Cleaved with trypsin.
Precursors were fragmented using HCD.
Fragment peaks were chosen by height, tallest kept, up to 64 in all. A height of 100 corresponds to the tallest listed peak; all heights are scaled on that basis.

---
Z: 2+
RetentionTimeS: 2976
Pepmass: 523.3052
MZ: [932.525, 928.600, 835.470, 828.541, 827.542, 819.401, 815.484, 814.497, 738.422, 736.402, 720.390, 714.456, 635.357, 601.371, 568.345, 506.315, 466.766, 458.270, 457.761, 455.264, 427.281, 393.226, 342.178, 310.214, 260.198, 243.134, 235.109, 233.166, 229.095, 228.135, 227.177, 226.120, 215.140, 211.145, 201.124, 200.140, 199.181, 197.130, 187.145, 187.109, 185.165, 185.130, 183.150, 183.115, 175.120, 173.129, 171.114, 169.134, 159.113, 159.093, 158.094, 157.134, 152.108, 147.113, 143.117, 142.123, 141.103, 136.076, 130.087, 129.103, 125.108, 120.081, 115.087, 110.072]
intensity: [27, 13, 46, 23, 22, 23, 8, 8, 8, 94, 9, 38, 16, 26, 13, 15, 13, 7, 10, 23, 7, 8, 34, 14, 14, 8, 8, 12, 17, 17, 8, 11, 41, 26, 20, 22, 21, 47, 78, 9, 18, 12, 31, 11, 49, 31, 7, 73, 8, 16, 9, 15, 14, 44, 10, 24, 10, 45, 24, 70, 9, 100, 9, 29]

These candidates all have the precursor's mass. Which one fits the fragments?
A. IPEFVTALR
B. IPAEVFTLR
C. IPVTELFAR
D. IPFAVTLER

The peptide is IPVTELFAR (C).

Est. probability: 99%
Identified fragments:
175.120: y1
393.226: y3
506.315: y4
635.357: y5
736.402: y6
835.470: y7
932.525: y8
466.766: y8++
211.145: b2
310.214: b3
158.094: y1-NH3
457.761: y8-H2O++
183.150: a2
120.081: Imm-F